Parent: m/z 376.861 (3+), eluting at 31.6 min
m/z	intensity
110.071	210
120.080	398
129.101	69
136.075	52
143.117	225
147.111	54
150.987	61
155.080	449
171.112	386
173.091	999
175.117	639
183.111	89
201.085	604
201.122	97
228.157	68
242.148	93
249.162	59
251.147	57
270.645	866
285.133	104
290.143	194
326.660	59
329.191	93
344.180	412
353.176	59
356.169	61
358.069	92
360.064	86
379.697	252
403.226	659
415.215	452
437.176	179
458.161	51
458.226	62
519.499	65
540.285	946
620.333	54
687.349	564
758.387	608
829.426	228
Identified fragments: y1+ 175.12, y2+ 290.14, y3+ 403.23, y4+ 540.29, y4++ 270.65, y5+ 687.35, y5++ 344.18, y6+ 758.39, y6++ 379.70, y7+ 829.43, y7++ 415.22, b2+ 201.09, b4-H2O+ 353.18, a2+ 173.09, int. VA-CO 143.12, int. VA 171.11, int. VAA 242.15, int. HL 251.15, int. FH 285.13, int. AFH 356.17, Imm-H 110.07, Imm-F 120.08
Sequence: AEVAAFHLDR [0.99]
Mods: none; Calculated mass: 1127.5724 Da; Share of listed intensity explained: 84%; Observed mass: 1127.561 Da

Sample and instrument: The sample was sourced from Homo sapiens. Fragment ions were generated by HCD.